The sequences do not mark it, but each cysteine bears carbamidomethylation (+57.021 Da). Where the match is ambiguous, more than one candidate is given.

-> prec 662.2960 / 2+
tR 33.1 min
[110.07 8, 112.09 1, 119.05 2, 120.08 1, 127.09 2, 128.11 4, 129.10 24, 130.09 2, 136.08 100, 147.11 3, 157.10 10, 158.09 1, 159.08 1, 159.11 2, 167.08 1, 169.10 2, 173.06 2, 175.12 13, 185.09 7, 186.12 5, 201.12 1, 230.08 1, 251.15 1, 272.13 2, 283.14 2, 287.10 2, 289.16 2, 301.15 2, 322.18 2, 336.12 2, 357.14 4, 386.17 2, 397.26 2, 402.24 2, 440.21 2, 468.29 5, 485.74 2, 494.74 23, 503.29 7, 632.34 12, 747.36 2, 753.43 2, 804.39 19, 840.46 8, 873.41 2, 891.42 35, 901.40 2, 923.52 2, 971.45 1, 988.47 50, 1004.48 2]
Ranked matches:
1. DGYPSGDETINR (99%)
Mods: none | Intensity explained: 76% | Bonds covered: 10 of 11 | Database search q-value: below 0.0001 | Neutral mass: 1322.577 Da | Residues whose order the peaks leave open: D1-G2
Annotation: 112.09 -> R-NH3 immonium | 136.08 -> Y immonium | 157.10 -> int PS-CO | 158.09 -> y_1-NH3 | 167.08 -> int PS-H2O | 173.06 -> b_2 | 175.12 -> y_1 | 185.09 -> int PS | 272.13 -> y_2-NH3 | 289.16 -> y_2 | 336.12 -> b_3 | 357.14 -> int PSGD | 402.24 -> y_3 | 485.74 -> y_9-H2O++ | 494.74 -> y_9++ | 503.29 -> y_4 | 632.34 -> y_5 | 747.36 -> y_6 | 804.39 -> y_7 | 873.41 -> y_8-H2O | 891.42 -> y_8 | 971.45 -> y_9-NH3 | 988.47 -> y_9

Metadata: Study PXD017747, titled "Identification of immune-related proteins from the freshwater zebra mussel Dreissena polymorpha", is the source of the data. Organism: Dreissena polymorpha. Protease: trypsin. The instrument in this experiment was Q Exactive HF.